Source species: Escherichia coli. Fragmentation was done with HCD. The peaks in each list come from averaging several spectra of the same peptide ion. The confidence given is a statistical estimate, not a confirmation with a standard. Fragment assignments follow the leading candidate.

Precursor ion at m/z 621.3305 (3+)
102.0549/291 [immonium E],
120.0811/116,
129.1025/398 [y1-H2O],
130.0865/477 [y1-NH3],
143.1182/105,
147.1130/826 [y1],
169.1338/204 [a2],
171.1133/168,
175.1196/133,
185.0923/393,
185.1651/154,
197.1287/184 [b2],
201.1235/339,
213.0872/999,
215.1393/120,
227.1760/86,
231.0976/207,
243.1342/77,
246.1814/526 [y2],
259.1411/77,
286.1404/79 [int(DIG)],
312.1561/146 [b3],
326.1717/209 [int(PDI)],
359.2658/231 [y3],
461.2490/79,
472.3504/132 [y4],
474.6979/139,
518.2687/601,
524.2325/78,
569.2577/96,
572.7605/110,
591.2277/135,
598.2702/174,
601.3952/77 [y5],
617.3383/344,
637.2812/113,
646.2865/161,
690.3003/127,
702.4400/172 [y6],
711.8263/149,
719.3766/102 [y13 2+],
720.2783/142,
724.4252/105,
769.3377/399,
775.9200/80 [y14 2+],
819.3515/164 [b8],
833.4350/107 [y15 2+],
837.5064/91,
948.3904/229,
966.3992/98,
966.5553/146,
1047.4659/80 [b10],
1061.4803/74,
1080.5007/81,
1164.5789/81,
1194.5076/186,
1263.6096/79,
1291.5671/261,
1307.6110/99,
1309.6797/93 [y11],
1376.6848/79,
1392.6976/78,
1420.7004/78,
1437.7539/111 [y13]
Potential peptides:
1. VPDIGADEVEITEILVK plus a sodium ion in place of a proton (+21.982 Da), site not determined, probability 0.99
Taxon: Escherichia coli